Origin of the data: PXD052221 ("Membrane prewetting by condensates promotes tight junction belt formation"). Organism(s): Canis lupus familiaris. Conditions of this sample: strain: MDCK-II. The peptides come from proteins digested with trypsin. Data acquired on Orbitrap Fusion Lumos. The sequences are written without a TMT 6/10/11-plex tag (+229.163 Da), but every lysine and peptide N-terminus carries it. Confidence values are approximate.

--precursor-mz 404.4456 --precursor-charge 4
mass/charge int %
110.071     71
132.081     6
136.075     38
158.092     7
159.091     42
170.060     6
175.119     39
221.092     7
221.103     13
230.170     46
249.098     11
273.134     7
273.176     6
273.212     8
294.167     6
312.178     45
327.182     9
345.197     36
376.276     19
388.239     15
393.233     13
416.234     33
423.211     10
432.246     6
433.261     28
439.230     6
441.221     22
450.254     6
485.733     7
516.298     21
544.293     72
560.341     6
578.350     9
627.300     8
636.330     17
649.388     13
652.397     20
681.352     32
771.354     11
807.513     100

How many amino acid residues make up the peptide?
11 residues.

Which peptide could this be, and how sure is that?
1) DAQHYGSWEHR 99%

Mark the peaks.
{"imm(H)": 110.071, "imm(Y)": 136.075, "y1-NH3": 158.092, "imm(W)": 159.091, "y1": 175.119, "internal-YG": 221.092, "cleaved tag": 230.170, "y2-H2O": 294.167, "y2": 312.178, "b1": 345.197, "a2": 388.239, "b2": 416.234, "y3-H2O": 423.211, "y3": 441.221, "b7-H2O 2+": 485.733, "a3": 516.298, "b3": 544.293, "y4": 627.300, "b4": 681.352, "y6": 771.354}

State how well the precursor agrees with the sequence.
Calculated m/z: 404.4457; error: -0.3 ppm.

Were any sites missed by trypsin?
Count: 0.